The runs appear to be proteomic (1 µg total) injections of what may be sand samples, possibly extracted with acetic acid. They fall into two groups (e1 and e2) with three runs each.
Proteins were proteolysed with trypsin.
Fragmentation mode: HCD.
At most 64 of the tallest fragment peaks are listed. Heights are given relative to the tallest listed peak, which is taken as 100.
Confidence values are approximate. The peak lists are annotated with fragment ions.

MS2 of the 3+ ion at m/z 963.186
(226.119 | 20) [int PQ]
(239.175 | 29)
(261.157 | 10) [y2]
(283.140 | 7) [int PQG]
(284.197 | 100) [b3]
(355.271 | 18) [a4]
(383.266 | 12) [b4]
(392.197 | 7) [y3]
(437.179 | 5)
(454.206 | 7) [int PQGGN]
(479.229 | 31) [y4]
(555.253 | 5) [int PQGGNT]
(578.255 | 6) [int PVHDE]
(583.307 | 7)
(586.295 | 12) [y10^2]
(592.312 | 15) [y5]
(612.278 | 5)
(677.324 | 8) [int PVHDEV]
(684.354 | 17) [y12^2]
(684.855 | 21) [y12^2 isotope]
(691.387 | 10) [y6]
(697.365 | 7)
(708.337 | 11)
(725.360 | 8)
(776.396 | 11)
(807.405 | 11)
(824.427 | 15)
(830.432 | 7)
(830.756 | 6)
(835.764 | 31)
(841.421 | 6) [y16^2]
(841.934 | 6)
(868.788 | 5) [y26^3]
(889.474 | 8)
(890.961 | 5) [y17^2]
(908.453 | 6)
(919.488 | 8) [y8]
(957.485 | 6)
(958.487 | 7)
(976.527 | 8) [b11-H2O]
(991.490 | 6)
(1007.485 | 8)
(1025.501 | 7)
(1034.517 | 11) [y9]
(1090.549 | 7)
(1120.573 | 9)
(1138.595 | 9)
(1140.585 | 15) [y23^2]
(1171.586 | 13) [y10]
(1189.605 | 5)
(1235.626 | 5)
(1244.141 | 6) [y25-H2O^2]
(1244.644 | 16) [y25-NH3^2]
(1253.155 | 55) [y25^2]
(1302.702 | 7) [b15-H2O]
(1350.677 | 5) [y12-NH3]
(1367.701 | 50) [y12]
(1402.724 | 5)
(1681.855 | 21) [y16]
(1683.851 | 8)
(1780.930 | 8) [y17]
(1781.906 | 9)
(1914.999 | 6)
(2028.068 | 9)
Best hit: LAVVPQGGNTGLVGGSIPVHDEVVISMNK
Assignment confidence: 99%
Formula: C126H211N35O40S
Matched intensity: 66%
Cleavages seen: 14 of 28
Precursor neutral mass: 2886.536 Da
Stretches of unproven order: L1-V3, P5-Q6, G7-L12, G14-I17, P18-V19, E22-V23, N28-K29